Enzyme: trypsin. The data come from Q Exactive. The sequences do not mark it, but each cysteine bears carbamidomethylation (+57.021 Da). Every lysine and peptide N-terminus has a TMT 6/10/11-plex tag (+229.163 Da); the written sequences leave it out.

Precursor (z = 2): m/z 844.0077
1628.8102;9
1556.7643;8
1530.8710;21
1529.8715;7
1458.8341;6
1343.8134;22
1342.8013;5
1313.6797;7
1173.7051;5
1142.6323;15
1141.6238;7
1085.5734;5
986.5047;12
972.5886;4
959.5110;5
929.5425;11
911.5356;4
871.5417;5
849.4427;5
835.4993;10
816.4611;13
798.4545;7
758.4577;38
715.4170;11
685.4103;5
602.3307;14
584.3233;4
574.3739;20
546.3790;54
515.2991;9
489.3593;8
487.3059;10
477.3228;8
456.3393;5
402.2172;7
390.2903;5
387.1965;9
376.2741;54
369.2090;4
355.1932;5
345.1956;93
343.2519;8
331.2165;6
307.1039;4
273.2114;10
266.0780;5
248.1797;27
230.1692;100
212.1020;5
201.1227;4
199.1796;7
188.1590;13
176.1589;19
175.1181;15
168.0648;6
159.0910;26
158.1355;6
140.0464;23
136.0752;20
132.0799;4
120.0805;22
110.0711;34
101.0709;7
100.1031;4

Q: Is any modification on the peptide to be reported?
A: Yes. Modification(s): deamidation on N1.

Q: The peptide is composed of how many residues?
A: It contains 12 residues.

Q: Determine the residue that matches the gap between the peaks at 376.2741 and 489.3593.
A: A gap of 113.0852 fits leucine or isoleucine (L/I), residue mass 113.0841.

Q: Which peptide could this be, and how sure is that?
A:
#1 N(+0.98)GISLTLPDGLK (99%)

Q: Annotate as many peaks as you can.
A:
* 376.2741 = y1 +K
* 489.3593 = y2 +L
* 546.3790 = y3 +G
* 758.4577 = y5 +PD
* 871.5417 = y6 +L
* 972.5886 = y7 +T
* 1342.8013 = y11
* 345.1956 = b1 +N(+0.98)
* 402.2172 = b2 +G
* 515.2991 = b3 +I
* 602.3307 = b4 +S
* 715.4170 = b5 +L
* 816.4611 = b6 +T
* 929.5425 = b7 +L
* 1141.6238 = b9 +PD
* 584.3233 = b4-18
* 798.4545 = b6-18
* 911.5356 = b7-18
* 487.3059 = a3
* 230.1692 = tag ion

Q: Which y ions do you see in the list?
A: y1, y2, y3, y5, y6, y7 and y11.

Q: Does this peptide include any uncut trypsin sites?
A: None were missed.